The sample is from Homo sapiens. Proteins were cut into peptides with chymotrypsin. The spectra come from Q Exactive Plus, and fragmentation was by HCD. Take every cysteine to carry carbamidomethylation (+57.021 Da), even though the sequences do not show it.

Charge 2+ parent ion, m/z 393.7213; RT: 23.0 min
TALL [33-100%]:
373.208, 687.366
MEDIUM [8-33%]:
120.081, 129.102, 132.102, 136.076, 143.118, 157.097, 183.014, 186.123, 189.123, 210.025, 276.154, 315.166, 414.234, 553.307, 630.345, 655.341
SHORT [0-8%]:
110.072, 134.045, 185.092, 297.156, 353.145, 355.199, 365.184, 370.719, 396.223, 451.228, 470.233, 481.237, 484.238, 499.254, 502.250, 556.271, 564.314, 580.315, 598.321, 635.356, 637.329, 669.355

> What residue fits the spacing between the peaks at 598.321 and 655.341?
Between the peaks lies a gap of 57.020, matching glycine (G), for which the residue mass is 57.021.

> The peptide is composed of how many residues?
Number of residues: 8.

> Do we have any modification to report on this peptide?
No reportable modification.

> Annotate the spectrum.
y1 +L 132.10
y2 +G 189.12
y3 +S 276.15
y4 +P 373.21
y5 +E 502.25
y6 +K 630.35
y7 +G 687.37
b2 +VG 157.10
b4 +KE 414.23
b6 +PS 598.32
b7 +G 655.34
y4-H2O 355.20
y5-H2O 484.24
y7-H2O 669.36
b4-H2O 396.22
b7-H2O 637.33
a2 129.10
PS internal 185.09
GK internal 186.12
GKE-H2O internal 297.16
GKE internal 315.17

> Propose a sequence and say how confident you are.
VGKEPSGL [0.99]

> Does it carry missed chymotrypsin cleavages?
None present.